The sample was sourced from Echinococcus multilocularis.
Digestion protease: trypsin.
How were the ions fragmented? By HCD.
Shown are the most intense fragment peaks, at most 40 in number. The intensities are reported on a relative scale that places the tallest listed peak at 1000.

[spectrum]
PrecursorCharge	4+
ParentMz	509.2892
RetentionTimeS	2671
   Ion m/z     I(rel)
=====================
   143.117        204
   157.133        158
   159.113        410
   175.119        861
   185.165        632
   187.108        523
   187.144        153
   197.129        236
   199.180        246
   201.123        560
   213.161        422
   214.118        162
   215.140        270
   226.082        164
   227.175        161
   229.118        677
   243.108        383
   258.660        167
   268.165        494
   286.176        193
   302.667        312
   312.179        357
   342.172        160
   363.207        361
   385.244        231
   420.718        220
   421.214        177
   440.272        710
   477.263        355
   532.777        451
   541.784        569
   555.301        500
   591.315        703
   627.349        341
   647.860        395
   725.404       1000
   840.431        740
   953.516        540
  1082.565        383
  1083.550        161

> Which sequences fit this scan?
1. VSVVNQLLVELDGIDKHR (0.99)

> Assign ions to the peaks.
159.113 [a2], 175.119 [y1], 185.165 [int LV-CO], 187.108 [b2], 199.180 [int LL-CO], 201.123 [int VE-CO], 213.161 [int LV], 214.118 [int VN], 227.175 [int LL], 229.118 [int VE], 243.108 [int NQ], 268.165 [b3-H2O], 286.176 [b3], 312.179 [y2], 363.207 [y6^2], 385.244 [b4], 420.718 [y7^2], 440.272 [y3], 477.263 [y8^2], 532.777 [y9-H2O^2], 541.784 [y9^2], 555.301 [y4], 591.315 [y10^2], 627.349 [b6], 647.860 [y11^2], 725.404 [y6], 840.431 [y7], 953.516 [y8], 1082.565 [y9]

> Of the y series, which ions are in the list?
y1, y2, y3, y4, y6, y7, y8, y9, y10 and y11.

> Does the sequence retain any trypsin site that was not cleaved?
1 in total, after K16.

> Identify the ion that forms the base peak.
At m/z 725.404 the ion is y6, which denotes the last 6 residues (GIDKHR), charge 1+.